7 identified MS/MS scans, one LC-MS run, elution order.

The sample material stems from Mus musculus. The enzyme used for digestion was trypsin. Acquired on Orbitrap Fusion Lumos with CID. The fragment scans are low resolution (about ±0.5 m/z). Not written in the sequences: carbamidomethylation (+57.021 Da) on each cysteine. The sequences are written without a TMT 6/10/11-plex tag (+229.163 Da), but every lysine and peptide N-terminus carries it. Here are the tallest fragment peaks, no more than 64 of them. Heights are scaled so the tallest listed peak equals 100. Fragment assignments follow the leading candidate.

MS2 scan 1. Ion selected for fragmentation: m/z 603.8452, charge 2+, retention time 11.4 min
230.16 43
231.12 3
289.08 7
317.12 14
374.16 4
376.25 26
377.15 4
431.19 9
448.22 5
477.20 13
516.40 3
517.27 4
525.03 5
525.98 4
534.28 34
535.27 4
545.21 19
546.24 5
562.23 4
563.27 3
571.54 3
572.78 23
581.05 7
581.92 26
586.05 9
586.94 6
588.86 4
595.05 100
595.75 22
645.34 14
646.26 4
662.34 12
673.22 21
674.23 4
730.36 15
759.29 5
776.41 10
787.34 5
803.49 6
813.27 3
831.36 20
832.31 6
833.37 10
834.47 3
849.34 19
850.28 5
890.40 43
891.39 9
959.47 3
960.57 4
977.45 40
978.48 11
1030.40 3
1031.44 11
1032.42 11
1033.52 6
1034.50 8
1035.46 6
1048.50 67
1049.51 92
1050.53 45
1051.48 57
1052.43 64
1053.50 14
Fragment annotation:
* 376.25 = y1 +K
* 477.20 = y2 +T
* 534.28 = y3 +G
* 662.34 = y4 +Q
* 776.41 = y5 +N
* 833.37 = y6 +G
* 890.40 = y7 +G
* 317.12 = b1 +S
* 374.16 = b2 +G
* 431.19 = b3 +G
* 545.21 = b4 +N
* 673.22 = b5 +Q
* 730.36 = b6 +G
* 831.36 = b7 +T
* 759.29 = y5-17
* 813.27 = b7-18
* 289.08 = a1
* 645.34 = y4-17 or a5
* 595.05 = p-18(2+)
* 595.75 = p-17(2+)
* 377.15 = y1 M+1
* 535.27 = y3 M+1
* 546.24 = b4 M+1
* 674.23 = b5 M+1
* 832.31 = b7 M+1
* 834.47 = y6 M+1
* 891.39 = y7 M+1
Leading candidate: SGGNQGTK (secure, 99%)

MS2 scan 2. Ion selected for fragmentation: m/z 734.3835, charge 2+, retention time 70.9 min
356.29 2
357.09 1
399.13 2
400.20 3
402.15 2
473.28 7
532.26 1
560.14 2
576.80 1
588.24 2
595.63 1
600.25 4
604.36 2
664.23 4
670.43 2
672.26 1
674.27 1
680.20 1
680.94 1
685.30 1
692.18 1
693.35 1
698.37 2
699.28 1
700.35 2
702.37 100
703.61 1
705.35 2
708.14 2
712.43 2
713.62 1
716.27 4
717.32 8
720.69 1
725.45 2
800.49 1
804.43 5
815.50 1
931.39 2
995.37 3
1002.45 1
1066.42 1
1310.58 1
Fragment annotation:
* 473.28 = y2 +PK
* 604.36 = y3 +M
* 804.43 = y5 +VT
* 664.23 = b4
* 995.37 = b7 +VTM
Leading candidate: GDM[Oxidation]DVTMPK (probable, 90%)

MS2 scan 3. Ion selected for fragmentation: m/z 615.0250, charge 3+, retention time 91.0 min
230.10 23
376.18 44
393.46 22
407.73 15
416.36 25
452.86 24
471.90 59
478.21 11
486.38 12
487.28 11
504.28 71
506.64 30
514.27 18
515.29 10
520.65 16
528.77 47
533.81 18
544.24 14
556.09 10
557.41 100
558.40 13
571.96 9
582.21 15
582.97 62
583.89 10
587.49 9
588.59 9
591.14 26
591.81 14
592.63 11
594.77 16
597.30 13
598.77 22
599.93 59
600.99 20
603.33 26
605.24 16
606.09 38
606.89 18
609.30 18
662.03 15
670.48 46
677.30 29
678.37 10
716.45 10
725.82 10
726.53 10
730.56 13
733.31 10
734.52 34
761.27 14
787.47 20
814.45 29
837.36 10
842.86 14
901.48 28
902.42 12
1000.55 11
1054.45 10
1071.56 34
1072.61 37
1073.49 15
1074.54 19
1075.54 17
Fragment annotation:
* 376.18 = y1 +K
* 504.28 = y2 +Q
* 730.56 = y4 +LL
* 787.47 = y5 +G
* 901.48 = y6 +N
* 478.21 = b2 +TF
* 677.30 = b4 +QA
* 814.45 = b5 +H
* 407.73 = b5(2+)
* 471.90 = b6(2+) +Q
* 528.77 = b7(2+) +N
* 557.41 = b8(2+) +G
* 670.48 = b10(2+) +LL
* 734.52 = b11(2+) +Q
* 609.30 = p-18(3+)
* 678.37 = b4 M+1
* 902.42 = y6 M+1
Leading candidate: TFQAHQNGLLQK (secure, 99%)

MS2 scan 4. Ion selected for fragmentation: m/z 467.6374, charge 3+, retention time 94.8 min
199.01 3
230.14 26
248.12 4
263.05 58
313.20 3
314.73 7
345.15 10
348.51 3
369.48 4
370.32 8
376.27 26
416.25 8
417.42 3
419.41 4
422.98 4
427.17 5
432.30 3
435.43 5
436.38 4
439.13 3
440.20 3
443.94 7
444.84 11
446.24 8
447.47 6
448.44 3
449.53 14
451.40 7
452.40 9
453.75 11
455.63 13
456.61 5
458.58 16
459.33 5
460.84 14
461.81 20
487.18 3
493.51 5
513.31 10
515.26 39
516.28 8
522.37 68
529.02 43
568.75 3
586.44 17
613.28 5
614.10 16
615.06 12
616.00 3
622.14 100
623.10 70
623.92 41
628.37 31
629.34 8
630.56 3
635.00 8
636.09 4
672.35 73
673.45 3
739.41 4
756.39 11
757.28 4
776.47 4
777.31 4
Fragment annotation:
* 376.27 = y1 +K
* 443.94 = y5(2+)
* 529.02 = y7(2+) +AV
* 345.15 = b1 +D
* 416.25 = b2 +A
* 515.26 = b3 +V
* 628.37 = b4 +L
* 756.39 = b5 +Q
* 513.31 = b7(2+) +LR
* 461.81 = p-18(3+)
* 417.42 = b2 M+1
* 516.28 = b3 M+1
* 629.34 = b4 M+1
* 757.28 = b5 M+1
Leading candidate: DAVLQLRK (secure, 99%)

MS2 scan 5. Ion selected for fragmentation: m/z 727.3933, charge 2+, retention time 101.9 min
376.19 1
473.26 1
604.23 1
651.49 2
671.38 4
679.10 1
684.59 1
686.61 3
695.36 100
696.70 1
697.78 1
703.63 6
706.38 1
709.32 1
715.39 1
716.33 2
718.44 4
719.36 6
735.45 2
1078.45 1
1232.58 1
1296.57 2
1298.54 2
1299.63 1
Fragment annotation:
* 473.26 = b2 +NE
* 604.23 = b3 +M
* 719.36 = b4 +D
* 1078.45 = b7 +VM[Oxidation]I
Leading candidate: NEMDVM[Oxidation]IK (probable, 85%)

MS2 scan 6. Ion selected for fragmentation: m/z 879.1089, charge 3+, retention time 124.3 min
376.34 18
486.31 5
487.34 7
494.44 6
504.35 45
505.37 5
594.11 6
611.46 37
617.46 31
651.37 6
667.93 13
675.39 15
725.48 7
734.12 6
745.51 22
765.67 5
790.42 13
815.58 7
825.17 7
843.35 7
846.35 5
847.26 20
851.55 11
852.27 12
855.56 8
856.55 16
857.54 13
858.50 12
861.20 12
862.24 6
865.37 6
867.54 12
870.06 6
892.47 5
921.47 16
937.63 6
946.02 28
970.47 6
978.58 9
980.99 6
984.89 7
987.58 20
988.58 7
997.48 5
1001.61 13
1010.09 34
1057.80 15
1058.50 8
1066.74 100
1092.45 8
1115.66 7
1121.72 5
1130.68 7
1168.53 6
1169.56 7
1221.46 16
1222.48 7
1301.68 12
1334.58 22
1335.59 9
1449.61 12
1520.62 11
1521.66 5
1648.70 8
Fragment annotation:
* 376.34 = y1 +K
* 504.35 = y2 +Q
* 617.46 = y3 +I
* 745.51 = y4 +Q
* 987.58 = y6 +NQ
* 494.44 = y6(2+)
* 1115.66 = y7 +Q
* 1301.68 = y9 +DA
* 651.37 = y9(2+)
* 980.99 = y15(2+)
* 675.39 = b4
* 790.42 = b5 +D
* 921.47 = b6 +M
* 978.58 = b7 +G
* 1092.45 = b8 +N
* 1221.46 = b9 +E
* 611.46 = b9(2+)
* 1334.58 = b10 +I
* 667.93 = b10(2+)
* 1449.61 = b11 +D
* 725.48 = b11(2+)
* 1520.62 = b12 +A
* 1648.70 = b13 +Q
* 825.17 = b13(2+)
* 946.02 = b15(2+) +NQ
* 1010.09 = b16(2+) +Q
* 1066.74 = b17(2+) +I
* 1130.68 = b18(2+) +Q
* 486.31 = y2-18
* 487.34 = y2-17
* 855.56 = y5-18
* 856.55 = y5-17
* 1057.80 = b17-18(2+)
* 1121.72 = b18-18(2+)
* 505.37 = y2 M+1
* 988.58 = y6 M+1
* 1222.48 = b9 M+1
* 1335.59 = b10 M+1
* 1521.66 = b12 M+1
Leading candidate: NM[Oxidation]ALDMGNEIDAQNQQIQK (secure, 99%)

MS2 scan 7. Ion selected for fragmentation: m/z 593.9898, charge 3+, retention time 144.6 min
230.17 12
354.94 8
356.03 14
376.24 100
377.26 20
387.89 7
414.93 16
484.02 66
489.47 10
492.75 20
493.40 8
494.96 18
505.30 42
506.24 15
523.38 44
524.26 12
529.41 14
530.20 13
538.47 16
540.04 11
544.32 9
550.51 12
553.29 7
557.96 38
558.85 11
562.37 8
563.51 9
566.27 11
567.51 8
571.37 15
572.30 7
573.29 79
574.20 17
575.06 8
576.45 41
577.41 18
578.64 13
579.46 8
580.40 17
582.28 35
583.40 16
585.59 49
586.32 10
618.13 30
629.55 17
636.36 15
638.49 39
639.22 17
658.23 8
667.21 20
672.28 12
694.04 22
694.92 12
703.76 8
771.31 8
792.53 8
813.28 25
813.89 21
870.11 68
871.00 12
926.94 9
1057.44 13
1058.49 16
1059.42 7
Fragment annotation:
* 376.24 = y1 +K
* 505.30 = y2 +E
* 792.53 = y5 +SLS
* 658.23 = b4
* 771.31 = b5 +L
* 414.93 = b6(2+) +G
* 494.96 = b7(2+) +C
* 538.47 = b8(2+) +S
* 638.49 = b10(2+) +LS
* 529.41 = b8-18(2+)
* 629.55 = b10-18(2+)
* 694.04 = b11-18(2+)
* 377.26 = y1 M+1
* 506.24 = y2 M+1
Leading candidate: LEADLGCSLSEK (probable, 90%)